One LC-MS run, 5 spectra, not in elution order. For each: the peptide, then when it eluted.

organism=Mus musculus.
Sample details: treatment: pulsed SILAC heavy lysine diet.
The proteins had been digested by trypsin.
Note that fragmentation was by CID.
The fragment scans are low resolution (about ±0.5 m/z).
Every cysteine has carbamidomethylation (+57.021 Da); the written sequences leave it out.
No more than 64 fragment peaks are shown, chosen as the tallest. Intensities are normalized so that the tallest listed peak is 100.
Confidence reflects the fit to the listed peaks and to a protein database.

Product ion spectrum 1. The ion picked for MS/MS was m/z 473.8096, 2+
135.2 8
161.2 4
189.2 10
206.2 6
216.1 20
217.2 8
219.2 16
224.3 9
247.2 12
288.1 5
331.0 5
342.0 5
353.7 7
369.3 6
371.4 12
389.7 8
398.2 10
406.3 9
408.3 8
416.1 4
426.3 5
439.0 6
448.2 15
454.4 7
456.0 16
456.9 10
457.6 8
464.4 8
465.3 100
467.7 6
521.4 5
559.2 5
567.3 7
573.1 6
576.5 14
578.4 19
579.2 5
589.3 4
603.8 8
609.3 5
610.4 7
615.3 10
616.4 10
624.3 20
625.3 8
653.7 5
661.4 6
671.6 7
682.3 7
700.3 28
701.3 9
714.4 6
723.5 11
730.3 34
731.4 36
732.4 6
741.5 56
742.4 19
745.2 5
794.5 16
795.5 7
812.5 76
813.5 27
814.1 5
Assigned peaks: y(1)-H2O at 135.2; b(2)-NH3 at 189.2; y(2) at 224.3; b(3) at 369.3; y(7)(2+) at 371.4; y(4) at 408.3; b(4) at 426.3; y(6) at 578.4; y(6) isotope at 579.2; b(6) at 610.4; b(7) at 723.5; y(7) at 741.5; y(7) isotope at 742.4; b(8) at 794.5; y(8) at 812.5; y(8) isotope at 813.5
First choice: K[Label:13C(6)]AYGLALAK[Label:13C(6)]
Reliability: 99%
RT: 29.8 min

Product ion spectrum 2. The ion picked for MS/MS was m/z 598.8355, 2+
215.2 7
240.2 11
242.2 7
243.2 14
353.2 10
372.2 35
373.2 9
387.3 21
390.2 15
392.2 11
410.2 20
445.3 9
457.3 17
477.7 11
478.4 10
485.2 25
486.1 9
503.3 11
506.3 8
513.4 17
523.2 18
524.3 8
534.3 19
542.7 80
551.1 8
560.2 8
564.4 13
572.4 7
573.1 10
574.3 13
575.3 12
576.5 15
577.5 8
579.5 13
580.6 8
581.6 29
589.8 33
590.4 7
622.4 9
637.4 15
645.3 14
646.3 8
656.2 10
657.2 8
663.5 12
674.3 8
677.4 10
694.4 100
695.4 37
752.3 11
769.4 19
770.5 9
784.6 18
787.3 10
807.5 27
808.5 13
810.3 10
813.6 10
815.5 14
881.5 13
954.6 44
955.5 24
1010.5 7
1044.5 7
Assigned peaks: a(2) at 215.2; b(2) at 243.2; b(3)-H2O at 372.2; b(3)-H2O isotope at 373.2; b(3) at 390.2; y(3)-H2O at 392.2; y(3) at 410.2; b(4) at 503.3; y(4)-NH3 at 506.3; y(4) at 523.2; y(4) isotope at 524.3; y(9)(2+) at 534.3; prec-H2O(2+) at 589.8; y(5) at 637.4; b(6) at 674.3; y(6)-NH3 at 677.4; y(6) at 694.4; y(6) isotope at 695.4; b(7)-H2O at 769.4; b(7)-H2O isotope at 770.5; y(7) at 807.5; y(7) isotope at 808.5; y(8) at 954.6; y(8) isotope at 955.5; b(9) at 1044.5
First choice: ELFLGNIEQK[Label:13C(6)]
Reliability: 99%
RT: 48.8 min

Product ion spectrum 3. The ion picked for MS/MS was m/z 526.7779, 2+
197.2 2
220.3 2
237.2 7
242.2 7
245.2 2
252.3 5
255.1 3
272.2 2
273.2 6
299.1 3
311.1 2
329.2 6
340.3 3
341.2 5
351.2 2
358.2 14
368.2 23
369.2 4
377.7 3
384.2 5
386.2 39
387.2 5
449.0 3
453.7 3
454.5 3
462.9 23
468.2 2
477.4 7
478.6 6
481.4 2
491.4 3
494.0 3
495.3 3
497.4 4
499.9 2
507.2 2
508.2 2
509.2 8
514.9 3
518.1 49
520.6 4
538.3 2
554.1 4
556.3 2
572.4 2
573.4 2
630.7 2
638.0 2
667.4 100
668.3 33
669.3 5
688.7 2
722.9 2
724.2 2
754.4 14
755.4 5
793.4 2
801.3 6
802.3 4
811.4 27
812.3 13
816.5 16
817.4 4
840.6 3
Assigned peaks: b(2) at 237.2; y(2) at 252.3; b(3) at 384.2; y(4) at 481.4; prec-H2O(2+) at 518.1; b(5) at 572.4; b(7) at 801.3; b(7) isotope at 802.3; y(7) at 816.5; y(7) isotope at 817.4
First choice: VHFTSNDVK[Label:13C(6)]
Reliability: 98%
RT: 24.1 min

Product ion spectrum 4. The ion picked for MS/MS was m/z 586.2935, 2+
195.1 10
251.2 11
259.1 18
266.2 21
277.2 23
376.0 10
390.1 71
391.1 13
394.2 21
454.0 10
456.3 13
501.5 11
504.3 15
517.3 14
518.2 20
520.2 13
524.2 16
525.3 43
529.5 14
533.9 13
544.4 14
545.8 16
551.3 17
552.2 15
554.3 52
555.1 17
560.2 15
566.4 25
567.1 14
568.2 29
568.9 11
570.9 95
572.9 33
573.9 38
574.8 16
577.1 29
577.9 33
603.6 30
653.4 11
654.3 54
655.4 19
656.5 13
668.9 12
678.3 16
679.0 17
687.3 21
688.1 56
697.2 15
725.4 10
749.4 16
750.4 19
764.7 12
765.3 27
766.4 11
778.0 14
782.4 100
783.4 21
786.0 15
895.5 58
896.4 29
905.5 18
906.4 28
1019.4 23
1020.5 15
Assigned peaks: b(2)-H2O at 259.1; y(2) at 266.2; b(2) at 277.2; b(3) at 390.1; b(3) isotope at 391.1; y(3) at 394.2; b(4) at 518.2; y(4) at 525.3; prec-H2O(2+) at 577.1; y(5) at 654.3; y(5) isotope at 655.4; y(6)-NH3 at 765.3; y(6)-NH3 isotope at 766.4; y(6) at 782.4; y(6) isotope at 783.4; y(7) at 895.5; y(7) isotope at 896.4; b(7) at 906.4; b(8) at 1019.4; b(8) isotope at 1020.5
First choice: M[Oxidation]ELQEMQLK[Label:13C(6)]
Reliability: 99%
RT: 36.9 min

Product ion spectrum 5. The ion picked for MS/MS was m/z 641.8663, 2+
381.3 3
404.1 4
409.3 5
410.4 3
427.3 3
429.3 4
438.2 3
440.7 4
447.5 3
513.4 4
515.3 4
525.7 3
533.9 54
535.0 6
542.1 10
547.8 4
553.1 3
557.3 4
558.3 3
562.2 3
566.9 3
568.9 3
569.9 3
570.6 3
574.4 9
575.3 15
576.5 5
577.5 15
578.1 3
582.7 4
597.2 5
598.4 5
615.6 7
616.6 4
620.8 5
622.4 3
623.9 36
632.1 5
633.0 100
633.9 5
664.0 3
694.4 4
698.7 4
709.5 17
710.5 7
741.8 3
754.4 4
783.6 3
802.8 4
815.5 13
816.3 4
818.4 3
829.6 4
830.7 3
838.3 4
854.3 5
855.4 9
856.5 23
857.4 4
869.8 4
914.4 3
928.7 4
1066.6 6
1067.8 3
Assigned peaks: b(4)-H2O at 409.3; y(8)(2+) at 533.9; b(5) at 574.4; y(4) at 575.3; y(9)(2+) at 577.5; prec-H2O(2+) at 633.0; y(5) at 709.5; y(5) isotope at 710.5; b(7)-H2O at 818.4; y(6) at 856.5; y(6) isotope at 857.4; y(8) at 1066.6
First choice: ESPIFK[Label:13C(6)]QFFK[Label:13C(6)]
Reliability: 99%
RT: 51.4 min